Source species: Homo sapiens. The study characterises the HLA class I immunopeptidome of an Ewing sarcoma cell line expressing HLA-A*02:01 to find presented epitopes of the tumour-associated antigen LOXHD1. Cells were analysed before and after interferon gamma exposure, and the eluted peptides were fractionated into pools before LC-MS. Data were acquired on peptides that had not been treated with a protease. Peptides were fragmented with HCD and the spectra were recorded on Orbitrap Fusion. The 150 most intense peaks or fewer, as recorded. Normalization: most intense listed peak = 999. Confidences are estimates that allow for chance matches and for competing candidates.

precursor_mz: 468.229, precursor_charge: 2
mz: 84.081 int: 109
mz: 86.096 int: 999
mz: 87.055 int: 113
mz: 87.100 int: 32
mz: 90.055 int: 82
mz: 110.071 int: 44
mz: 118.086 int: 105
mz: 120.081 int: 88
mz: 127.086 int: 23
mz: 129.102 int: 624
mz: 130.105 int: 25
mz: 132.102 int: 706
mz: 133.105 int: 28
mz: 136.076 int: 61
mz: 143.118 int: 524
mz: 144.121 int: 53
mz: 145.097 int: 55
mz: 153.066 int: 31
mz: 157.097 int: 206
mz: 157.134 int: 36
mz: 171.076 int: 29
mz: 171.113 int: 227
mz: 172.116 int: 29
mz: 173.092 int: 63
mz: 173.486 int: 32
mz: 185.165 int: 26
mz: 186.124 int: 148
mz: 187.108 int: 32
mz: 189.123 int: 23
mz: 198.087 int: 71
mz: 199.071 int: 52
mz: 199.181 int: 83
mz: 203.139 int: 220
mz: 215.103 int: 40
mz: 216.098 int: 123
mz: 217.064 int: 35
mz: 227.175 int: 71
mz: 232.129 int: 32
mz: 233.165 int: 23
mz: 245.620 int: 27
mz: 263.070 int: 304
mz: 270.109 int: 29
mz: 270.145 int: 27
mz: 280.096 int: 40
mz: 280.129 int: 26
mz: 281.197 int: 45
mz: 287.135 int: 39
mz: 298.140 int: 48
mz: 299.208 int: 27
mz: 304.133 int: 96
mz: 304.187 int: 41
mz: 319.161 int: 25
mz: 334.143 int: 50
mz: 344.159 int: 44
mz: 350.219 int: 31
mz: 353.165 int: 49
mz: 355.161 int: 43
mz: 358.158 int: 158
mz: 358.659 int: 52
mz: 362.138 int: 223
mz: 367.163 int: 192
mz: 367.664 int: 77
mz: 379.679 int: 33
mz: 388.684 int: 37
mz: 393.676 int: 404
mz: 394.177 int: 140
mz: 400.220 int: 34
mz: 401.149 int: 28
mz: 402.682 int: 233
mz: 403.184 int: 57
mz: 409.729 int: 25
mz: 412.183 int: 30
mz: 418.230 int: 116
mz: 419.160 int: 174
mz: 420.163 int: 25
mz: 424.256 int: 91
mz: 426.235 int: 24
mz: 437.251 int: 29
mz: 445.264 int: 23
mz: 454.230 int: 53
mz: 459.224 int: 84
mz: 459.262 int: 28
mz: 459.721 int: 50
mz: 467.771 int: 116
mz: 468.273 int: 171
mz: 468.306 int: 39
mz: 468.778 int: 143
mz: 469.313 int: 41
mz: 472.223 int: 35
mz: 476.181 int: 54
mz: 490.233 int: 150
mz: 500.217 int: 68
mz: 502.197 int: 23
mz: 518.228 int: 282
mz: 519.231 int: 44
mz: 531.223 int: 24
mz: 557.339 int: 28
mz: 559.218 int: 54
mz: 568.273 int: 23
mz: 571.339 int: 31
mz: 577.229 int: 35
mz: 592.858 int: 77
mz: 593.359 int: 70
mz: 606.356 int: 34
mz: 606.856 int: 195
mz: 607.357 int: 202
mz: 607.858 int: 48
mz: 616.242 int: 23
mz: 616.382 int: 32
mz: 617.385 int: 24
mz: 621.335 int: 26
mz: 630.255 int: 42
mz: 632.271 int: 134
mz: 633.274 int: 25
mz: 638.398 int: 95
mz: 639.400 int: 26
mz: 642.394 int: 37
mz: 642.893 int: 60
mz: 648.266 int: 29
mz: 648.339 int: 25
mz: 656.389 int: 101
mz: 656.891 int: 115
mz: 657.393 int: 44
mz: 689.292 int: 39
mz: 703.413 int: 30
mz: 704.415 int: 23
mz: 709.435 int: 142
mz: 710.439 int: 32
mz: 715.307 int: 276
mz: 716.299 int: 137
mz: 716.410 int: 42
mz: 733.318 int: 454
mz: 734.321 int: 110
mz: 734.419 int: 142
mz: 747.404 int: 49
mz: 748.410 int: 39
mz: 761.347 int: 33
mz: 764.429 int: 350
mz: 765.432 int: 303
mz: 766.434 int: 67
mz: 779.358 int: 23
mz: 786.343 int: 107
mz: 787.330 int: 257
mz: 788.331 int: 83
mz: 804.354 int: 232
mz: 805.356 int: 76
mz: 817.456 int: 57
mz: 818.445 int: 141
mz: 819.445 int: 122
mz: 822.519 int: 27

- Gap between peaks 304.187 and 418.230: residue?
  With a residue mass of 114.043, asparagine (N) matches the gap of 114.043.

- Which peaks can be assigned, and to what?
  132.102 is y1 | 203.139 is y2 | 304.187 is y3 | 418.230 is y4 | 779.358 is y7 | 157.097 is b2 | 304.133 is b3 | 419.160 is b4 | 518.228 is b5 | 632.271 is b6 | 733.318 is b7 | 804.354 is b8 | 400.220 is y4-18 | 761.347 is y7-18 | 355.161 is b4-64 | 401.149 is b4-18 | 454.230 is b5-64 | 500.217 is b5-18 | 568.273 is b6-64 | 715.307 is b7-18 | 716.299 is b7-17 | 786.343 is b8-18 | 787.330 is b8-17 | 129.102 is a2 | 490.233 is a5 | 459.224 is p-18^2 | 145.097 is int TA-28 | 173.092 is int TA | 187.108 is int DV-28 | 198.087 is int NT-18 | 215.103 is int DV | 216.098 is int NT | 263.070 is int M[Oxidation]D | 287.135 is int NTA | 362.138 is int VM[Oxidation]D | 476.181 is int M[Oxidation]DVN | 86.096 is immonium L/I | 87.055 is immonium N | 87.100 is immonium L/I iso1 | 130.105 is a2 iso1 | 133.105 is y1 iso1 | 420.163 is b4 iso1 | 459.721 is p-18^2 iso1 | 519.231 is b5 iso1 | 633.274 is b6 iso1 | 734.321 is b7 iso1 | 788.331 is b8-17 iso1 | 805.356 is b8 iso1

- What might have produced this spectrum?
  GVM[Oxidation]DVNTAL
Confidence in the match: 0.99
Also possible: nothing close
Probably mixed in: AVGKIFSNV, charge 2, m/z 467.77; its peaks: 118.086 is y1 | 171.113 is b2 | 232.129 is y2 | 319.161 is y3 | 469.313 is b5 | 616.382 is b6 | 703.413 is b7 | 764.429 is y7 | 817.456 is b8